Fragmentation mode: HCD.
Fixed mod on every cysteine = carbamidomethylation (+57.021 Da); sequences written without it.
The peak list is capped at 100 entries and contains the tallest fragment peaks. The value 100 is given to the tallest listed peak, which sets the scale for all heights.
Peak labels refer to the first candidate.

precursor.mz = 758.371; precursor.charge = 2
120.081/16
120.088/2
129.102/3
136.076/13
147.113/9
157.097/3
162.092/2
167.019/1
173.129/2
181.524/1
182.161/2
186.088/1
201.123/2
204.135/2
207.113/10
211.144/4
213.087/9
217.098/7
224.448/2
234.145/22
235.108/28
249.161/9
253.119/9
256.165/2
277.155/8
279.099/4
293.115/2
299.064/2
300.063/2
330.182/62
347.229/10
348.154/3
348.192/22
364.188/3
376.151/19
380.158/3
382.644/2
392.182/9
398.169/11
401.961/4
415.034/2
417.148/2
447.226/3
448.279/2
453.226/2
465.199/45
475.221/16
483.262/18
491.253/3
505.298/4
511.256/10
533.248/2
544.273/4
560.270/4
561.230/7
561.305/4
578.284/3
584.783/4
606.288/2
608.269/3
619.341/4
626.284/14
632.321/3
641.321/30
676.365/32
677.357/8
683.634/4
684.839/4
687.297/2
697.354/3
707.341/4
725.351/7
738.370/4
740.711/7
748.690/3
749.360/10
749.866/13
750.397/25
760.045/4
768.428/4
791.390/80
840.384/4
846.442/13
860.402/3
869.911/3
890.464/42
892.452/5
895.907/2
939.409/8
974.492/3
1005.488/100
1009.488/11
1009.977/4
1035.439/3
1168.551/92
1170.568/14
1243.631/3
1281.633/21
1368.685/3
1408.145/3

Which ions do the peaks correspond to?
147.113,y1 +K
234.145,y2 +S
347.229,y3 +I
448.279,y4 +T
505.298,y5 +G
619.341,y6 +N
676.365,y7 +G
791.390,y8 +D
890.464,y9 +V
1005.488,y10 +D
1168.551,y11 +Y
584.783,y11++
1281.633,y12 +L
641.321,y12++
684.839,y13++ +S
235.108,b2 +FS
348.192,b3 +L
511.256,b4 +Y
626.284,b5 +D
725.351,b6 +V
840.384,b7 +D
129.102,y1-H2O
632.321,y12-H2O++
217.098,b2-H2O
330.182,b3-H2O
608.269,b5-H2O
707.341,b6-H2O
207.113,a2
483.262,a4
697.354,a6
749.360,parent-H2O++
749.866,parent-NH3++
173.129,int(SL-CO)
201.123,int(SL)
249.161,int(LY-CO)
277.155,int(LY)
279.099,int(YD)
364.188,int(SLY)
392.182,int(LYD)
491.253,int(LYDV)
120.081,immonium F
136.076,immonium Y

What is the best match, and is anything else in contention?
FSLYDVDGNGTISK - 99%

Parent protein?
Recoverin (RCVRN, P35243), residues 106 to 119.